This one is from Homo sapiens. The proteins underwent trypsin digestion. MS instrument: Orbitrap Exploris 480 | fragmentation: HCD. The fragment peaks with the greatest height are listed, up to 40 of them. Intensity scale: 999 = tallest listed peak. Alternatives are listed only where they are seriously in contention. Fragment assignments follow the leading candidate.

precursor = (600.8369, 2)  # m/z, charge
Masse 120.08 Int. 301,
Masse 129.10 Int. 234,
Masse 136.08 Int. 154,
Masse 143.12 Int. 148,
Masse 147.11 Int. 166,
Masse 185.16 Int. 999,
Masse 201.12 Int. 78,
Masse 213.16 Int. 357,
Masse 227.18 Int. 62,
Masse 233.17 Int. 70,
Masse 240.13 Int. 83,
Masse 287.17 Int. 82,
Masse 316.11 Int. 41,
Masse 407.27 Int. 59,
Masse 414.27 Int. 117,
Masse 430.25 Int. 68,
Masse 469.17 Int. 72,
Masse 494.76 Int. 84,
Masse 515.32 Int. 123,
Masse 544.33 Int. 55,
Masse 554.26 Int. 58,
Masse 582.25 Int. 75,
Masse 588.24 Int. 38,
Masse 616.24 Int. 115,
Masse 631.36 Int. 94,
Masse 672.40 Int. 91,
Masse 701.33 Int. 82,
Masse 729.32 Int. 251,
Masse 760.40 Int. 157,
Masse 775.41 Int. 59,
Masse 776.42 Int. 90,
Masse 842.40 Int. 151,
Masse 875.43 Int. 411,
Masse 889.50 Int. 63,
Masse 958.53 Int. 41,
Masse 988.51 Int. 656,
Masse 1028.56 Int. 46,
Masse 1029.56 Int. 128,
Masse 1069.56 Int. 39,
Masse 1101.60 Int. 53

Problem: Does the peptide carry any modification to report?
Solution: No.

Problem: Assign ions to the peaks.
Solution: 120.08 F immonium; 129.10 y1-H2O; 147.11 y1; 185.16 a2; 213.16 b2; 227.18 internal-II; 407.27 y3; 469.17 internal-DESH; 494.76 y8++; 544.33 y4; 631.36 y5; 760.40 y6; 875.43 y7; 988.51 y8; 1101.60 y9

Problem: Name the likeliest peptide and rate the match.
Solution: {"VIIDESHFLK": 0.99}

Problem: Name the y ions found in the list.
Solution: y1, y3, y4, y5, y6, y7, y8 and y9.